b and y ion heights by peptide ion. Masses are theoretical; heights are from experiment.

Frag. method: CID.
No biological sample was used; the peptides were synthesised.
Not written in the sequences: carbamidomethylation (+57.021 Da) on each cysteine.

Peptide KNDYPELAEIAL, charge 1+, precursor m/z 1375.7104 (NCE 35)
521.235	1 [b4]
618.288	1 [b5]
747.331	6 [b6]
855.482	14 [y8]
860.415	13 [b7]
931.452	25 [b8]
1018.546	12 [y9]
1060.495	31 [b9]
1173.579	100 [b10]
1244.616	76 [b11]
1247.615	2 [y11]

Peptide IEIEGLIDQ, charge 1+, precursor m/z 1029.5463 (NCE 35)
356.218	4 [b3]
375.187	5 [y3]
485.261	4 [b4]
488.271	4 [y4]
542.282	26 [b5]
545.293	13 [y5]
655.366	90 [b6]
674.336	14 [y6]
768.450	100 [b7]
787.420	23 [y7]
883.477	78 [b8]
916.462	4 [y8]

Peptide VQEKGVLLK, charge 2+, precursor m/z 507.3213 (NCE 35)
147.113	5 [y1]
228.134	27 [b2]
260.197	12 [y2]
357.177	11 [b3]
373.281	12 [y3]
393.758	1 [y7(2+)]
434.269	3 [b8(2+)]
457.787	29 [y8(2+)]
472.349	6 [y4]
485.272	3 [b4]
529.371	29 [y5]
542.293	4 [b5]
641.362	12 [b6]
657.466	29 [y6]
754.446	23 [b7]
786.508	100 [y7]
867.530	32 [b8]
914.567	3 [y8]

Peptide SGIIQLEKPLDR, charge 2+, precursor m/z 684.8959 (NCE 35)
258.145	20 [b3]
290.146	4 [y2]
371.229	17 [b4]
403.230	3 [y3]
435.756	4 [y7(2+)]
483.785	10 [b9(2+)]
499.287	24 [b5]
500.283	100 [y4]
540.327	1 [b10(2+)]
556.327	67 [y9(2+)]
612.372	23 [b6]
628.378	87 [y5]
641.380	10 [y11(2+)]
741.414	20 [b7]
757.420	74 [y6]
869.509	7 [b8]
870.504	89 [y7]
966.562	3 [b9]
998.563	57 [y8]
1079.646	4 [b10]
1111.647	16 [y9]
1194.673	47 [b11]

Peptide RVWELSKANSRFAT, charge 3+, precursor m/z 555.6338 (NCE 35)
256.177	2 [b2]
286.153	1 [b4(2+)]
342.695	1 [b5(2+)]
383.696	2 [y7(2+)]
386.211	4 [b6(2+)]
442.256	10 [b3]
447.743	26 [y8(2+)]
450.259	2 [b7(2+)]
485.777	18 [b8(2+)]
491.259	14 [y9(2+)]
494.272	5 [y4]
547.801	1 [y10(2+)]
571.299	57 [b4]
581.304	21 [y5]
586.315	1 [b10(2+)]
612.323	1 [y11(2+)]
664.365	10 [b11(2+)]
684.383	43 [b5]
695.347	58 [y6]
705.362	6 [y12(2+)]
737.899	4 [b12(2+)]
754.896	11 [y13(2+)]
766.384	100 [y7]
771.415	53 [b6]
773.418	21 [b13(2+)]
894.479	8 [y8]
899.510	16 [b7]
981.511	5 [y9]

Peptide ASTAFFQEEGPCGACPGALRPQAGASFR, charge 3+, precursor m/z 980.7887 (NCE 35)
478.230	3 [b5]
495.267	14 [y9(2+)]
537.278	2 [y5]
551.809	11 [y10(2+)]
587.328	4 [y11(2+)]
608.315	4 [y6]
615.839	2 [y12(2+)]
625.298	4 [b6]
664.365	80 [y13(2+)]
736.374	5 [y7]
744.380	56 [y14(2+)]
753.357	5 [b7]
779.899	11 [y15(2+)]
808.410	33 [y16(2+)]
833.426	17 [y8]
882.399	8 [b8]
888.425	6 [y17(2+)]
936.951	97 [y18(2+)]
965.462	100 [y19(2+)]
1011.442	7 [b9]
1029.983	74 [y20(2+)]
1054.470	10 [b20(2+)]
1068.463	9 [b10]
1094.505	76 [y21(2+)]
1158.534	68 [y22(2+)]
1232.068	94 [y23(2+)]
1305.602	45 [y24(2+)]
1310.089	2 [b26(2+)]
1325.547	4 [b12]
1327.723	1 [y13]
1341.121	7 [y25(2+)]
1382.568	1 [b13]
1383.624	2 [b27(2+)]
1391.645	1 [y26(2+)]
1435.161	2 [y27(2+)]
1453.605	6 [b14]
1613.636	8 [b15]
1615.812	3 [y16]
1838.747	2 [b18]
1951.831	1 [b19]

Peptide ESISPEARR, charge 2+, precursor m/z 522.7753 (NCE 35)
175.119	14 [y1]
217.082	2 [b2]
266.154	3 [y4(2+)]
314.680	24 [y5(2+)]
330.166	2 [b3]
331.220	2 [y2]
358.196	16 [y6(2+)]
402.257	22 [y3]
414.738	9 [y7(2+)]
417.198	5 [b4]
435.719	3 [b8(2+)]
458.254	82 [y8(2+)]
514.251	100 [b5]
531.300	2 [y4]
628.353	13 [y5]
643.293	4 [b6]
714.330	1 [b7]
715.385	8 [y6]
828.469	2 [y7]
870.432	11 [b8]
915.501	3 [y8]

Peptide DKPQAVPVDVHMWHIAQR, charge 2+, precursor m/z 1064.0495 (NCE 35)
374.215	2 [y3]
487.299	2 [y4]
525.285	1 [b10(2+)]
540.278	1 [b5]
624.358	5 [y5]
639.346	15 [b6]
744.880	4 [y12(2+)]
794.414	2 [y13(2+)]
810.437	7 [y6]
829.933	3 [y14(2+)]
835.467	4 [b8]
877.446	5 [b15(2+)]
893.962	2 [y15(2+)]
941.477	19 [y7]
942.489	49 [y16(2+)]
950.494	14 [b9]
976.994	1 [b17(2+)]
1006.536	73 [y17(2+)]
1049.563	3 [b10]
1078.536	9 [y8]
1177.605	32 [y9]
1186.621	3 [b11]
1292.632	6 [y10]
1317.662	3 [b12]
1391.700	2 [y11]
1488.753	100 [y12]
1503.741	3 [b13]
1587.821	8 [y13]
1640.800	2 [b14]
1658.858	4 [y14]
1753.884	2 [b15]
1952.980	2 [b17]

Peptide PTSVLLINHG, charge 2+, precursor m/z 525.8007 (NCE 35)
199.108	19 [b2]
213.098	8 [y2]
277.158	13 [y5(2+)]
286.140	6 [b3]
327.141	26 [y3]
333.700	1 [y6(2+)]
383.235	3 [y7(2+)]
385.208	27 [b4]
426.751	6 [y8(2+)]
440.225	77 [y4]
477.274	6 [y9(2+)]
488.285	48 [b9(2+)]
498.292	46 [b5]
553.309	73 [y5]
611.376	50 [b6]
666.393	82 [y6]
724.460	13 [b7]
765.462	20 [y7]
838.503	9 [b8]
852.494	100 [y8]
953.541	21 [y9]

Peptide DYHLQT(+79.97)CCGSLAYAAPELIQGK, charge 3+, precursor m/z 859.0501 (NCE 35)
332.193	6 [y3]
344.205	1 [y6(2+)]
392.732	3 [y7(2+)]
416.156	1 [b3]
428.250	2 [y8(2+)]
445.277	5 [y4]
463.769	1 [y9(2+)]
529.241	3 [b4]
545.301	4 [y10(2+)]
558.361	6 [y5]
580.819	3 [y11(2+)]
608.202	2 [b9(2+)]
637.361	2 [y12(2+)]
651.718	6 [b10(2+)]
657.299	5 [b5]
680.877	3 [y13(2+)]
687.404	7 [y6]
708.260	5 [b11(2+)]
709.388	8 [y14(2+)]
743.778	21 [b12(2+)]
784.456	100 [y7]
825.310	28 [b13(2+)]
838.313	22 [b6]
860.828	1 [b14(2+)]
869.419	3 [y16(2+)]
896.347	52 [b15(2+)]
926.531	28 [y9]
959.926	12 [y17(2+)]
998.344	3 [b7]
1009.395	5 [b17(2+)]
1023.955	3 [y18(2+)]
1065.937	11 [b18(2+)]
1080.497	2 [y19(2+)]
1089.594	22 [y10]
1122.479	15 [b19(2+)]
1149.026	2 [y20(2+)]
1158.374	5 [b8]
1160.631	9 [y11]
1186.508	8 [b20(2+)]
1215.019	4 [b21(2+)]
1215.396	2 [b9]
1230.558	1 [y21(2+)]
1273.715	2 [y12]
1302.428	1 [b10]
1415.512	1 [b11]
1486.549	2 [b12]
1791.687	2 [b15]

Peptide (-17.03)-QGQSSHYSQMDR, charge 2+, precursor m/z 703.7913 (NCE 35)
290.146	6 [y2]
297.119	26 [b3]
384.151	12 [b4]
386.156	6 [b7(2+)]
400.174	2 [y6(2+)]
421.186	16 [y3]
429.672	2 [b8(2+)]
468.703	25 [y7(2+)]
471.183	15 [b5]
493.702	3 [b9(2+)]
512.219	10 [y8(2+)]
549.245	15 [y4]
555.735	28 [y9(2+)]
559.222	3 [b10(2+)]
608.242	37 [b6]
616.735	4 [b11(2+)]
619.765	35 [y10(2+)]
636.277	87 [y5]
648.275	9 [y11(2+)]
771.306	37 [b7]
799.340	100 [y6]
858.338	11 [b8]
936.399	56 [y7]
986.396	10 [b9]
1023.431	16 [y8]
1110.463	8 [y9]
1117.437	8 [b10]
1232.464	25 [b11]

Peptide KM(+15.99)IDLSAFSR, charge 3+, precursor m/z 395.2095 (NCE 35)
131.579	1 [y2(2+)]
175.119	4 [y1]
205.113	14 [y3(2+)]
240.632	24 [y4(2+)]
262.151	24 [y2]
276.138	2 [b2]
284.148	24 [y5(2+)]
309.170	5 [b5(2+)]
340.690	3 [y6(2+)]
352.686	43 [b6(2+)]
388.205	5 [b7(2+)]
389.222	27 [b3]
409.219	100 [y3]
461.739	10 [b8(2+)]
480.257	42 [y4]
504.249	10 [b4]
505.255	7 [b9(2+)]
528.263	4 [y9(2+)]
567.289	9 [y5]
617.333	25 [b5]
704.365	17 [b6]
775.402	9 [b7]

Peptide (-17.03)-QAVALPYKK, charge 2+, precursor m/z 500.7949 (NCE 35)
147.113	1 [y1]
268.166	1 [y4(2+)]
275.208	3 [y2]
282.145	35 [b3]
353.182	63 [b4]
360.226	5 [y6(2+)]
409.760	7 [y7(2+)]
438.271	7 [y3]
466.266	10 [b5]
535.324	100 [y4]
648.408	25 [y5]
719.445	16 [y6]